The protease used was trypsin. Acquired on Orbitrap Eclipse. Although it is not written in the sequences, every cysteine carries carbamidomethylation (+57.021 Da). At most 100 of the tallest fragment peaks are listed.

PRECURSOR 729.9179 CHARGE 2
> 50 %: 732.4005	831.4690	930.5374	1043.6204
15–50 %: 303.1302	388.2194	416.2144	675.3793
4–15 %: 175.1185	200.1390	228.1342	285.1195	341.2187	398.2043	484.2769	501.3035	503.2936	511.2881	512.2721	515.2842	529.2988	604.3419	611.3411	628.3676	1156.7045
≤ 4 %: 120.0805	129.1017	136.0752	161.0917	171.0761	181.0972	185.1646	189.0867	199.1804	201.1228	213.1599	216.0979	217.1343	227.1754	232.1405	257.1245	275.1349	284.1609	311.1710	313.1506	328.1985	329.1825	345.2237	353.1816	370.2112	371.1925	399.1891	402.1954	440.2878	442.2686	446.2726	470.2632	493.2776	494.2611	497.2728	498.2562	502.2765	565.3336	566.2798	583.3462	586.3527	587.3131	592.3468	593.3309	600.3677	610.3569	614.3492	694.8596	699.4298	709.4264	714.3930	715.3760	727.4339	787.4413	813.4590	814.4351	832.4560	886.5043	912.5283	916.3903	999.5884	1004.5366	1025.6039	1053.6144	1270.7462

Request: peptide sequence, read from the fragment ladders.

Converting the precursor at m/z 729.9179 (2+) to neutral mass gives 1457.821 Da.

The y ladder begins at 19.018 (water plus a proton) and is read from the C-terminus:
y1 175.1185: +156.1007 = R
y2 232.1405: +57.0220 = G
y3 345.2237: +113.0832 = L/I
y4 446.2726: +101.0489 = T
y5 503.2936: +57.0210 = G
y6 604.3419: +101.0483 = T
y7 675.3793: +71.0374 = A
y8 732.4005: +57.0212 = G
y9 831.4690: +99.0685 = V
y10 930.5374: +99.0684 = V
y11 1043.6204: +113.0830 = L/I
y12 1156.7045: +113.0841 = L/I
y13 1270.7462: +114.0417 = N
From the final y ion to the full peptide (MH+): 188.08 = maybe S + T; order not shown

b series (read from the N-terminus; start 1.007, a proton):
b2 189.0867: +188.0794 = maybe G + M, or S + T; order not shown
b3 303.1302: +114.0435 = N
b4 416.2144: +113.0842 = L/I
b5 529.2988: +113.0844 = L/I
b6 628.3676: +99.0688 = V
b7 727.4339: +99.0663 = V

Partial sequence: [188.0794]NLLVVGATGTLGR. I and L are not distinguished.

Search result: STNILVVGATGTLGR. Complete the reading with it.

188.0794 = ST (calculated 188.080)
Its calculated mass is 1457.820 Da, and the precursor gives 1457.821.

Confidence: 0.99
Annotated peaks:
831.4690	y9
732.4005	y8
930.5374	y10
1043.6204	y11
416.2144	b4
303.1302	b3
388.2194	a4
675.3793	y7
529.2988	b5
604.3419	y6
628.3676	b6
503.2936	y5
200.1390	internal NI-CO
285.1195	b3-H2O
1156.7045	y12
341.2187	internal NIL
511.2881	b5-H2O
501.3035	a5
228.1342	internal NI
512.2721	b5-NH3
398.2043	b4-H2O
175.1185	y1
611.3411	b6-NH3
610.3569	b6-H2O
171.0761	b2-H2O
440.2878	internal NILV
275.1349	a3
329.1825	internal TNI
813.4590	y9-H2O
727.4339	b7
216.0979	internal TN
714.3930	y8-H2O
600.3677	a6
1270.7462	y13
189.0867	b2
446.2726	y4
232.1405	y2
715.3760	y8-NH3
399.1891	b4-NH3
345.2237	y3
912.5283	y10-H2O
1025.6039	y11-H2O
213.1599	internal LV
227.1754	internal IL
185.1646	internal LV-CO
199.1804	internal IL-CO
442.2686	internal TNIL
814.4351	y9-NH3
161.0917	a2
311.1710	internal TNI-H2O
587.3131	y6-NH3
328.1985	y3-NH3
709.4264	b7-H2O